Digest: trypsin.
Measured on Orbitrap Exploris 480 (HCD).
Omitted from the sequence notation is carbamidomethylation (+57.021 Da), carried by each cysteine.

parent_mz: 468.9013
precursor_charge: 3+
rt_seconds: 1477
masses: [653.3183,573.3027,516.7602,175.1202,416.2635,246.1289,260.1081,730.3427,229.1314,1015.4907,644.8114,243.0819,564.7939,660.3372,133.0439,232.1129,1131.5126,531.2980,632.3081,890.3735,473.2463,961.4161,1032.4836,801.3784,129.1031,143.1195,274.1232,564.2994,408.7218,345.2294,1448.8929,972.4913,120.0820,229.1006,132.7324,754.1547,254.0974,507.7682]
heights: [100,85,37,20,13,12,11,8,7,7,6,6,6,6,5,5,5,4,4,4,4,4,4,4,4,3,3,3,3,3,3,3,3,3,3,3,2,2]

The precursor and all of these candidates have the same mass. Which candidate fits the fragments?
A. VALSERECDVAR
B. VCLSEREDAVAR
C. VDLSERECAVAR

(B)
The b and y ion matches total 3 for A, 11 for B and 4 for C.

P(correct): 0.99
Marked peaks:
175.1202  y(1) +R
345.2294  y(3) +VA
416.2635  y(4) +A
531.2980  y(5) +D
660.3372  y(6) +E
408.7218  y(7)^2+ +R
473.2463  y(8)^2+ +E
516.7602  y(9)^2+ +S
573.3027  y(10)^2+ +L
653.3183  y(11)^2+ +C
260.1081  b(2) +VC
229.1314  y(2)-17
1015.4907  y(9)-17
564.2994  y(10)-18^2+
564.7939  y(10)-17^2+
644.8114  y(11)-17^2+
232.1129  a(2)
246.1289  internal-CL-28
274.1232  internal-CL
133.0439  imm. C(cam)